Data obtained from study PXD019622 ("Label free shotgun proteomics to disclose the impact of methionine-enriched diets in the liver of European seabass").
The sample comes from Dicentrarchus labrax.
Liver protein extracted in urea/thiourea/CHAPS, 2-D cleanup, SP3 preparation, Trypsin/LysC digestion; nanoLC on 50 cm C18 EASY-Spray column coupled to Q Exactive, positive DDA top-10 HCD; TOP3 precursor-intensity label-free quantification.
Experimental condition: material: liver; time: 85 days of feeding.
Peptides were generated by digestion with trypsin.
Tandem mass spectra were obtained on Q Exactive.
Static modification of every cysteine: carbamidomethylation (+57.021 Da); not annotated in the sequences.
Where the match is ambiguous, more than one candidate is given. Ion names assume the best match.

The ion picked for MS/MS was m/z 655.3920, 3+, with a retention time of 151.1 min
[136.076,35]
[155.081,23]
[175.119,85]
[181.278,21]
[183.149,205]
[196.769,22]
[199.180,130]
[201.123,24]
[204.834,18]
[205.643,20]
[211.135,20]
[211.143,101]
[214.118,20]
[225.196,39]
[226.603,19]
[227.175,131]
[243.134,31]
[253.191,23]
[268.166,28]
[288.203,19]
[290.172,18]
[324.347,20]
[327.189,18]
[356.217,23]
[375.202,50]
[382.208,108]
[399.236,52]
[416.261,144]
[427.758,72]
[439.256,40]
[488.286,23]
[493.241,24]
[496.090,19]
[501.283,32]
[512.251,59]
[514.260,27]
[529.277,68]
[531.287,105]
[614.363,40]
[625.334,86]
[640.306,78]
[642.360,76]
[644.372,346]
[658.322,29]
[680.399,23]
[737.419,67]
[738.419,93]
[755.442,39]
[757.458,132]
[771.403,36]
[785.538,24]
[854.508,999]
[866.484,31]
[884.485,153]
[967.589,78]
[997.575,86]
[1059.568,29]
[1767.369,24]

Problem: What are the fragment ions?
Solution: 175.119 = y1+, 288.203 = y2+, 416.261 = y3+, 531.287 = y4+, 644.372 = y5+, 757.458 = y6+, 854.508 = y7+, 427.758 = y7++, 967.589 = y8+, 227.175 = b2+, 356.217 = b3+, 737.419 = b7+, 884.485 = b8+, 997.575 = b9+, 399.236 = y3-NH3+, 514.260 = y4-NH3+, 866.484 = b8-H2O+, 199.180 = a2+, 155.081 = int. PG, 183.149 = int. IP-CO, 211.143 = int. IP, 243.134 = int. LE, 268.166 = int. PGL, 375.202 = int. LNF, 382.208 = int. PGLN, 439.256 = int. PILD, 488.286 = int. LNFL, 529.277 = int. PGLNF, 642.360 = int. PGLNFL, 680.399 = int. PILDQI

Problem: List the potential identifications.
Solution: ILEPGLNFLIPILDQIR (99%)

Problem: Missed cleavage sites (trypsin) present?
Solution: No missed cleavages.

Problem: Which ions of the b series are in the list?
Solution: b2, b3, b7, b8 and b9.

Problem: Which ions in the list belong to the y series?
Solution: y1, y2, y3, y4, y5, y6, y7 and y8.

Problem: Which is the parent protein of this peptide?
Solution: Stomatin-like protein 2, mitochondrial (LOC127378556, A0A8C4EWK0), residues 62 to 78.